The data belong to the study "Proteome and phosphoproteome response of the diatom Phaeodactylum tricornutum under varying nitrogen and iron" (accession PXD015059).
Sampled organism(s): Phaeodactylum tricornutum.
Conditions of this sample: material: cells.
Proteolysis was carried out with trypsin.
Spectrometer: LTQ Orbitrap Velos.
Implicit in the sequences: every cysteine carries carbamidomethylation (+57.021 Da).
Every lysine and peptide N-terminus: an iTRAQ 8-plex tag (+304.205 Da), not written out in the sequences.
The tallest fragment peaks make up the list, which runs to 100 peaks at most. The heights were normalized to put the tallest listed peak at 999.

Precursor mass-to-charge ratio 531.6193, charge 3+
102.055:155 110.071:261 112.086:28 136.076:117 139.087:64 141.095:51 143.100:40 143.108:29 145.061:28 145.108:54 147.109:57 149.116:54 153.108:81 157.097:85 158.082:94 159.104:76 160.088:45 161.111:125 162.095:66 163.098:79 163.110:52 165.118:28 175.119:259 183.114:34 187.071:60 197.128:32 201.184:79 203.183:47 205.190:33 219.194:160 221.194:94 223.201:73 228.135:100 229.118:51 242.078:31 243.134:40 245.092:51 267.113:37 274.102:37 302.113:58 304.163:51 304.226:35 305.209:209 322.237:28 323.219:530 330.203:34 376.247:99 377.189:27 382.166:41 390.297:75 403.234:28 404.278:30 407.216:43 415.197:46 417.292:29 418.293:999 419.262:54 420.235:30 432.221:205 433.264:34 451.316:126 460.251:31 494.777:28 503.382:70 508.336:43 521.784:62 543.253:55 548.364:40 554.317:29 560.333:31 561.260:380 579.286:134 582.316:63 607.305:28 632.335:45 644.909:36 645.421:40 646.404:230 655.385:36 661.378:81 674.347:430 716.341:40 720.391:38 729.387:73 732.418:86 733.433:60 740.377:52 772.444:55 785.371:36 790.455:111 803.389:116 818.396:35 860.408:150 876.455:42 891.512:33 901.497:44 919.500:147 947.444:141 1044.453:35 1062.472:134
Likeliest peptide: LLDSGELEQER
Match probability: 0.99
Elemental formula: C60[13C]7H113N18[15N]O25
Theoretical neutral mass: 1591.8360 Da
Share of listed intensity explained: 49%
Backbone bonds with an ion: 10 of 10
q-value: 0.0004
Species: Phaeodactylum tricornutum
Fragment assignments:
- y1, 175.12
- y2, 304.16
- y3, 432.22
- y4, 561.26
- y5, 674.35
- y6, 803.39
- y7, 860.41
- y8, 947.44
- y9, 1062.47
- b1, 418.29
- b3, 646.40
- b4, 733.43
- b5, 790.46
- b6, 919.50
- y3-NH3, 415.20
- y4-H2O, 543.25
- y6-H2O, 785.37
- y9-H2O, 1044.45
- y10-H2O^2, 579.29
- b5-H2O, 772.44
- b6-H2O, 901.50
- a1, 390.30
- a2, 503.38
- a6, 891.51
- internal SG, 145.06
- internal GE, 187.07
- internal LD, 229.12
- internal EL, 243.13
- internal SGE, 274.10
- imm E, 102.06
- imm R-NH3, 112.09